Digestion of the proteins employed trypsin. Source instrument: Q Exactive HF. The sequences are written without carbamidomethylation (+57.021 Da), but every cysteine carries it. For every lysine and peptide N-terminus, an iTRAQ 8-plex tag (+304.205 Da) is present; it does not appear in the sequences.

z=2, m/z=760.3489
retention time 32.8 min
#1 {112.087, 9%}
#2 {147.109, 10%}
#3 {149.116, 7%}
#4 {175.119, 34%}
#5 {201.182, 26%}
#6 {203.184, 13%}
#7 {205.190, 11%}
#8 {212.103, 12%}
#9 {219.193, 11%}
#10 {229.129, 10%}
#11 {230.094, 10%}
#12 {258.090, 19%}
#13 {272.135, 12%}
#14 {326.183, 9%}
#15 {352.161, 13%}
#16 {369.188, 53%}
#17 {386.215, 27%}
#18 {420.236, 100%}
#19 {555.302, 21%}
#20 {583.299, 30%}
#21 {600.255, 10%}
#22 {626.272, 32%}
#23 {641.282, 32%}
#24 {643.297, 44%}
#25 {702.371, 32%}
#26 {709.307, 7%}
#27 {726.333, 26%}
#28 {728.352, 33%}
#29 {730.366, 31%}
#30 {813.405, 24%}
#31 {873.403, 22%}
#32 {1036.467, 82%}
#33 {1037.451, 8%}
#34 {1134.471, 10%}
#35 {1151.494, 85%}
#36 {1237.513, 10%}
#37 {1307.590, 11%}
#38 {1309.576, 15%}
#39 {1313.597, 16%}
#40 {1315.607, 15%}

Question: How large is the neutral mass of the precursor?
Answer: First m/z − 1.00728, then × 2: 1518.683 Da.

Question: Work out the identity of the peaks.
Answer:
420.236,b1
1036.467,y8-CH4SO
369.188,y3-NH3
643.297,y5
175.119,y1
728.352,p-CH4SO^2
702.371,a3
626.272,y5-NH3
730.366,b3
583.299,b2
386.215,y3
726.333,y6-CH4SO
813.405,b4-CH4SO
873.403,y7-CH4SO
555.302,a2
258.090,internal PC
212.103,internal PN
272.135,y2-NH3
1134.471,b6
230.094,internal PC-CO
112.087,immonium R-NH3

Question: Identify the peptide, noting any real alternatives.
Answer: {"DYFM[Oxidation]PCPNR": 0.99}